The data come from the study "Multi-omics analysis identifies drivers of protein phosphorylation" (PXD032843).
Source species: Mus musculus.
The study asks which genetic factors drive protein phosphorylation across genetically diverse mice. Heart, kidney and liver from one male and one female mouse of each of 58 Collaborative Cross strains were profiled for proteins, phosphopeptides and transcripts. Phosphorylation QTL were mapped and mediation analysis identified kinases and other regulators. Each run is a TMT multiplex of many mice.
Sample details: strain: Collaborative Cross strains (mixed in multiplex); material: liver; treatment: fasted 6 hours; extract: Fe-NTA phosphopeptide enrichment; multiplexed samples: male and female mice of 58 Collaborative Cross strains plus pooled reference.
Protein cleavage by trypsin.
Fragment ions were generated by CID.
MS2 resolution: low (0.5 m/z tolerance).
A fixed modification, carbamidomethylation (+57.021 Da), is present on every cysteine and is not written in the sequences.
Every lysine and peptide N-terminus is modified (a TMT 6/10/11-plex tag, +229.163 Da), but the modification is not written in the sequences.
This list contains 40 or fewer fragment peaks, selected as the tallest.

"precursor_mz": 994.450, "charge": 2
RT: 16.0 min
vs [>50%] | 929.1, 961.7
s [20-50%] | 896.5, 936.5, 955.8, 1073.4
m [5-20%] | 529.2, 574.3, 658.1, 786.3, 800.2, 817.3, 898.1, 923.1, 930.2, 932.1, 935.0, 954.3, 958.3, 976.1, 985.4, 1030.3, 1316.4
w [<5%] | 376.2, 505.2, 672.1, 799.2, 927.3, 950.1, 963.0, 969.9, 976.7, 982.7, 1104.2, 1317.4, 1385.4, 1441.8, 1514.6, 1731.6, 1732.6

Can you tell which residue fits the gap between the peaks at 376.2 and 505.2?
That is a gap of 129.0, so it matches glutamate (E) (residue mass 129.0).

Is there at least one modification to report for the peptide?
Yes. Modification(s): phosphorylation on S11.

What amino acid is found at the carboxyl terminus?
Lysine (K)

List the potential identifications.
{"AVEEQGDDQDS(ph)EK": "99%"}

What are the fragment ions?
1073.4 is b8+; 958.3 is b7+; 932.1 is y6-H3PO4+; 1316.4 is b10+; 817.3 is y5-H3PO4+; 985.4 is parent-H2O++; 574.3 is y3-H3PO4+; 786.3 is b5+; 658.1 is b4+; 529.2 is b3+; 1030.3 is y6+; 672.1 is y3+; 505.2 is y2+; 1104.2 is y8-H3PO4+; 376.2 is y1+; 1514.6 is b12-H3PO4+; 1317.4 is b10+ iso1; 1385.4 is b11-H3PO4+